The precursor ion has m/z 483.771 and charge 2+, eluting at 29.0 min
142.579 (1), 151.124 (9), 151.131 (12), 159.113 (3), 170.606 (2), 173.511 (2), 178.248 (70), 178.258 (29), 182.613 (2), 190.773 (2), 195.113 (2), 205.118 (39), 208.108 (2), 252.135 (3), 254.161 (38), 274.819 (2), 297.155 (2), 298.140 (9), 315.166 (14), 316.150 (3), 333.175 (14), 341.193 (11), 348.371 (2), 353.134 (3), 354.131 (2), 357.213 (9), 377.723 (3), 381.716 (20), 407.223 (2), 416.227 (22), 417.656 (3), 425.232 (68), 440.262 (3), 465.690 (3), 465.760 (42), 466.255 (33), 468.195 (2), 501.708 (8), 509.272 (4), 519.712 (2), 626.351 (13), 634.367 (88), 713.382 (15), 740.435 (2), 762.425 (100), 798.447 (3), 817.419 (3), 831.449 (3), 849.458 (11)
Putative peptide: RPSPPVQSV, secure
Modifications: none
Chemical formula: C42H71N13O13
Calculated monoisotopic mass: 965.5294 Da
Matched intensity: 63%
Bonds covered: 5 of 8
Protein match: Peroxisome proliferator-activated receptor gamma coactivator-related protein 1 (PPRC1, Q5VV67)
Organism: Homo sapiens
Peak assignments: 195.113: int(PP); 205.118: y2; 254.161: b2; 315.166: y3-H2O; 316.150: y3-NH3; 333.175: y3; 341.193: b3; 381.716: b7++; 416.227: b8-H2O++; 425.232: b8++; 509.272: int(PPVQS); 626.351: y6; 634.367: b6; 713.382: y7; 762.425: b7; 831.449: b8-H2O; 849.458: b8

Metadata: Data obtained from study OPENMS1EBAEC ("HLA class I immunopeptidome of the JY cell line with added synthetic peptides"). This sample is of Homo sapiens origin. The sample: strain: JY cell line. No enzymatic digestion preceded the measurement of these peptides. How were the ions fragmented? By CID.